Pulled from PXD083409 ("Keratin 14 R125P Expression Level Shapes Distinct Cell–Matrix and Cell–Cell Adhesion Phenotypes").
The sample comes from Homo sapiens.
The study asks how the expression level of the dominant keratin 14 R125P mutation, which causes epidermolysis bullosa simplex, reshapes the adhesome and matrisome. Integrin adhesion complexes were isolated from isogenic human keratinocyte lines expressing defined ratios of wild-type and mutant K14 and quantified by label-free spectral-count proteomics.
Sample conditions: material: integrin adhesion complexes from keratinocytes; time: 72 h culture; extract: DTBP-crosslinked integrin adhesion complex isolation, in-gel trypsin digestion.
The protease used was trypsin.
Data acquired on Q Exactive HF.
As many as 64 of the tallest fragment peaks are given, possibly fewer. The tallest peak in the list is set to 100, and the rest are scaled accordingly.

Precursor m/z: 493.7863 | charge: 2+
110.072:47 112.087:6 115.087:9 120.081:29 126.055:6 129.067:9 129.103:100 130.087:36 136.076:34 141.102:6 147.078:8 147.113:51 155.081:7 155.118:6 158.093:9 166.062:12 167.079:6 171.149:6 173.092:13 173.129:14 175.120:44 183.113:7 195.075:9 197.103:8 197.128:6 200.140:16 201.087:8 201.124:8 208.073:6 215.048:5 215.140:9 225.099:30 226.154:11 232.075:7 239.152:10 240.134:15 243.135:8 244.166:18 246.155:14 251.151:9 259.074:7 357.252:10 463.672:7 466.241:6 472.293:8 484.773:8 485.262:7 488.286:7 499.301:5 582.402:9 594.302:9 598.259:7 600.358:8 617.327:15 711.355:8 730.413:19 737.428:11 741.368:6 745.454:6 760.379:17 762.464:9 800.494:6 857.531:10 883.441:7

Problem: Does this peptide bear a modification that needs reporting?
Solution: Modifications to report: none.

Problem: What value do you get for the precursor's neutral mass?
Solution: Using (m/z − 1.00728) × 2, the mass is 985.558 Da.

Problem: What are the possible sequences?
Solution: QKIELEAR
Confidence: 98%

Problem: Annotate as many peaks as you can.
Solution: Imm-R-NH3 112.087, y1-NH3 158.093, y1 175.120, b2-H2O 239.152, b2-NH3 240.134, y2 246.155, y4 488.286, y5 617.327, y6 730.413